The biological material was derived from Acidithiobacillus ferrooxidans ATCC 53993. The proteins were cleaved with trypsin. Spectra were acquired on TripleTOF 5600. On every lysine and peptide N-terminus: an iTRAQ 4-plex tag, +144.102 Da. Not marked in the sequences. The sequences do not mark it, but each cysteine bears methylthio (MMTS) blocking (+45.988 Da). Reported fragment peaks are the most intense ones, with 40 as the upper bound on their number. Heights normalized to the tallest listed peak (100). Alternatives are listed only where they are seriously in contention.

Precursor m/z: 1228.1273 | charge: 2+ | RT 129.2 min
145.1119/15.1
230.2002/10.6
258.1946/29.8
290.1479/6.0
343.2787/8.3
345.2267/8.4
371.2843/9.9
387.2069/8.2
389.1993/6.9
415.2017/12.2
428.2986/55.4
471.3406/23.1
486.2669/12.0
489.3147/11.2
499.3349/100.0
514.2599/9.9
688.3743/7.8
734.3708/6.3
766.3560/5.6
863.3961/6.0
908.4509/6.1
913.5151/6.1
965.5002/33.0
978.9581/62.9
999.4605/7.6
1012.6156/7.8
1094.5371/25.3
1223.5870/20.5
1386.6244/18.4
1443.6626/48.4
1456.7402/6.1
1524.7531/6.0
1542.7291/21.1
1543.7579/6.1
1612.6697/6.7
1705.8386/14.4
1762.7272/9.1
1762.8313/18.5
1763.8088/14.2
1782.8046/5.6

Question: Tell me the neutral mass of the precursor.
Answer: 2454.240 Da, calculated as (m/z − 1.00728) × 2.

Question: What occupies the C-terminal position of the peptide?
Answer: Arginine, i.e. R.

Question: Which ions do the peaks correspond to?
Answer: b4 at 499.3349, y18++ at 978.9581, b3 at 428.2986, y13 at 1443.6626, y9 at 965.5002, b1 at 258.1946, y10 at 1094.5371, a4 at 471.3406, y14 at 1542.7291, y11 at 1223.5870, y16 at 1762.8313, y15 at 1705.8386, a1 at 230.2002, b2 at 371.2843, y3 at 345.2267, a2 at 343.2787, b8 at 913.5151, y14-H2O at 1524.7531

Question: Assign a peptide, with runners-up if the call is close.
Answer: LIGAPPGYVGYEEGGYLTEAVR
Conf.: 99%

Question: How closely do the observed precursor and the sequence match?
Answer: We calculate m/z 1228.1349, so the error is -6.2 ppm.

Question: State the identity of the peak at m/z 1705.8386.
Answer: What appears at m/z 1705.8386 is y15, namely the last 15 residues (YVGYEEGGYLTEAVR), charge 1+.

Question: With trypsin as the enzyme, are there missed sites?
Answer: None were missed.

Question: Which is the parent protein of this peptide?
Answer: Chaperone protein ClpB (clpB, A0A2W1KKW6), residues 651 to 672.